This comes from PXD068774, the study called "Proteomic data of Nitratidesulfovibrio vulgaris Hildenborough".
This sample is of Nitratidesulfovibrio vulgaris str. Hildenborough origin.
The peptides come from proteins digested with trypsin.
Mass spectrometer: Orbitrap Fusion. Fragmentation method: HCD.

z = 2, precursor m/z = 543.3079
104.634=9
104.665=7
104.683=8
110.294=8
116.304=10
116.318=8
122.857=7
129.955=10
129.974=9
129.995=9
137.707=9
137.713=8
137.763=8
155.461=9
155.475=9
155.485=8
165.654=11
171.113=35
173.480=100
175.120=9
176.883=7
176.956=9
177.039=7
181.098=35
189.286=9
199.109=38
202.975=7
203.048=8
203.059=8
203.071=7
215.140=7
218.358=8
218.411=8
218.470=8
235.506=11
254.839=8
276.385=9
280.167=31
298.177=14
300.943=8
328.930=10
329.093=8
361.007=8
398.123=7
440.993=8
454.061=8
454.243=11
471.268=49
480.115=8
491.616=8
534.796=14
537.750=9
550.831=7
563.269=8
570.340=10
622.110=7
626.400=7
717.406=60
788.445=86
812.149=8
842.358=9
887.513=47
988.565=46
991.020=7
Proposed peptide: PTVAFVPQAR, 99%
Modifications: none
Error: -1.5 ppm
Explained intensity: 49%
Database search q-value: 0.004
Protein: Glycosyl transferase, group 2 family protein (DVU_2059, Q72AD8)
Observed mass: 1084.601 Da
Explained peaks: 788.445 -> y7, 717.406 -> y6, 471.268 -> y4, 887.513 -> y8, 988.565 -> y9, 199.109 -> b2, 171.113 -> a2, 181.098 -> b2-H2O, 280.167 -> b3-H2O, 534.796 -> precursor-NH3++, 298.177 -> b3, 454.243 -> y4-NH3, 570.340 -> y5, 175.120 -> y1